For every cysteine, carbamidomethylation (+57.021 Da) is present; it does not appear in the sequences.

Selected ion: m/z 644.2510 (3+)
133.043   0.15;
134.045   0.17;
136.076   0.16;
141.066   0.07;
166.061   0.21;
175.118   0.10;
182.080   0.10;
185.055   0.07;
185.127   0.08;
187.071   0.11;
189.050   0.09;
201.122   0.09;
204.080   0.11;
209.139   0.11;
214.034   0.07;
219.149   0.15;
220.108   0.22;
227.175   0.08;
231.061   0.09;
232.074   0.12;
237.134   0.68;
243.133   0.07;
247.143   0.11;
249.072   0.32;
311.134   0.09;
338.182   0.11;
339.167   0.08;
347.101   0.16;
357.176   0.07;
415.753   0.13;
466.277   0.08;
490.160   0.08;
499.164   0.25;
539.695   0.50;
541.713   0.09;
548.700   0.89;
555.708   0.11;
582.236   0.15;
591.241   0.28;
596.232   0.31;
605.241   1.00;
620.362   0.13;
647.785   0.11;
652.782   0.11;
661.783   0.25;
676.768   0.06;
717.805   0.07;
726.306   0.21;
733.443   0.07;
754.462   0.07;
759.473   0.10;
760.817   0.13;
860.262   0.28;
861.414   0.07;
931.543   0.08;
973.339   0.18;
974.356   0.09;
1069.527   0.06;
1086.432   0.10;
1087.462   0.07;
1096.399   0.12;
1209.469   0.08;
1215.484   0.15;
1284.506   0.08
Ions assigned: b(10)^2 = 605.241 | b(9)^2 = 548.700 | b(2) = 237.134 | b(9)-H2O^2 = 539.695 | y(2) = 249.072 | b(10)-H2O^2 = 596.232 | b(11)^2 = 661.783 | b(12)^2 = 726.306 | y(1) = 134.045 | int. CAD = 347.101 | imm C(cam) = 133.043 | b(9) = 1096.399 | int. CA = 232.074 | int. AD = 187.071 | b(11)-H2O^2 = 652.782 | a(2) = 209.139 | b(3) = 338.182 | int. CA-CO = 204.080 | y(2)-H2O = 231.061 | int. LL = 227.175 | b(10) = 1209.469 | int. LE = 243.133
Peptide candidates:
#1 VHTECCHGDLLECADD (very strong, 99%)
Modifications: only the fixed ones; Mass error: +1.0 ppm; Protein: Albumin (ALB, P02768); Protein's organism: Homo sapiens; Precursor neutral mass: 1929.731 Da; Stretches of unproven order: V1-H2, E4-D9, C13-A14

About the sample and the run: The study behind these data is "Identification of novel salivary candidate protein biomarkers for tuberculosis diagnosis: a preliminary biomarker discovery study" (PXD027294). The specimen is from Homo sapiens. Experimental condition: material: saliva. The digesting enzyme was trypsin. Fragment spectra were generated by HCD and measured on Q Exactive.